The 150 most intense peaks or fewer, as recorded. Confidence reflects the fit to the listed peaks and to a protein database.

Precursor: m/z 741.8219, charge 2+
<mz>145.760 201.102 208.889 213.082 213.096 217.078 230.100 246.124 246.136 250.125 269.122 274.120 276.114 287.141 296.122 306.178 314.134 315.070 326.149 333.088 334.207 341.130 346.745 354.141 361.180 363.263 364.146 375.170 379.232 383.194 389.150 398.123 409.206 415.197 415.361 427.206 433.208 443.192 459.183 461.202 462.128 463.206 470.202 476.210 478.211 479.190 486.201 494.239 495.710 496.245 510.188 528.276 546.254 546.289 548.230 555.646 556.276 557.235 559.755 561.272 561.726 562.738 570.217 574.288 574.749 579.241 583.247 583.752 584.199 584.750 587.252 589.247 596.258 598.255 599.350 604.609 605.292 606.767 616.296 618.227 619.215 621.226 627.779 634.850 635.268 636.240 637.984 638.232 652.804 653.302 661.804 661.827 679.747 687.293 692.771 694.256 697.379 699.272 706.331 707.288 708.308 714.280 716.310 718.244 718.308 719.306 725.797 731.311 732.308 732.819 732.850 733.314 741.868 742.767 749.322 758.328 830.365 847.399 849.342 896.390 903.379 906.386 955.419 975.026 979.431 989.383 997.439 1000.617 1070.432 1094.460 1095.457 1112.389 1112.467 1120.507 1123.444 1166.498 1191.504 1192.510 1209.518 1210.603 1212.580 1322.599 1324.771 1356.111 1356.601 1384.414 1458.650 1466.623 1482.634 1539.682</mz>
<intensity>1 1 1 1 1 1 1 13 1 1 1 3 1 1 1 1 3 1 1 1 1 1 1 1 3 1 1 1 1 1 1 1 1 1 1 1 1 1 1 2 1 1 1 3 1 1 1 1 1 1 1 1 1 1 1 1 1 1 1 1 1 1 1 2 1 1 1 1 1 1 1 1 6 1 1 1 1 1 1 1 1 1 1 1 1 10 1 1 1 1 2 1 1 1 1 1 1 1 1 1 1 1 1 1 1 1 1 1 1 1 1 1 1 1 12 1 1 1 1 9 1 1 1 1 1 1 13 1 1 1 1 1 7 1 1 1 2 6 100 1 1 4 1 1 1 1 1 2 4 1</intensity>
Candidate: C[+57.0215]LPDTFLC[+57.0215]DGER
ID confidence: 99%
Formula: C61H95N17O22S2 | Error: +0.9 ppm | Matched intensity: 84% | Backbone bonds with an ion: 9 of 11 | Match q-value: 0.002 | Precursor neutral mass: 1481.629 Da
Peak identities: 1209.518: y10, 246.124: a2, 997.439: y8, 749.322: y6, 636.240: y5, 896.390: y7, 1112.467: y9, 596.258: y10-18(2+), 1322.599: y11, 1482.634: precursor, 314.134: int PDT, 361.180: y3, 274.120: b2, 476.210: y4, 661.804: y11(2+), 461.202: int PDTF, 574.288: int PDTFL, 1191.504: y10-18, 979.431: y8-18, 587.252: b5, 716.310: b6-18, 296.122: int PDT-18, 847.399: b7, 732.819: precursor-18(2+), 619.215: y5-17, 731.311: y6-18, 375.170: y6(2+), 333.088: int C[+57.0215]DG, 653.302: y11-18(2+) iso1, 389.150: int LC[+57.0215]D, 1094.460: y9-18, 486.201: b4, 462.128: int C[+57.0215]DGE, 652.804: y11-18(2+), 618.227: y5-18, 364.146: int DTF, 459.183: y4-17

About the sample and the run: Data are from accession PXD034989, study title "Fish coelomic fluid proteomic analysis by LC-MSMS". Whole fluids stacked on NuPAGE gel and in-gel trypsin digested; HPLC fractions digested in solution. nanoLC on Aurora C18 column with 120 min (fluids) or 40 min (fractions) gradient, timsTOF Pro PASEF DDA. Digestion enzyme: trypsin. Tandem mass spectra were obtained on timsTOF Pro.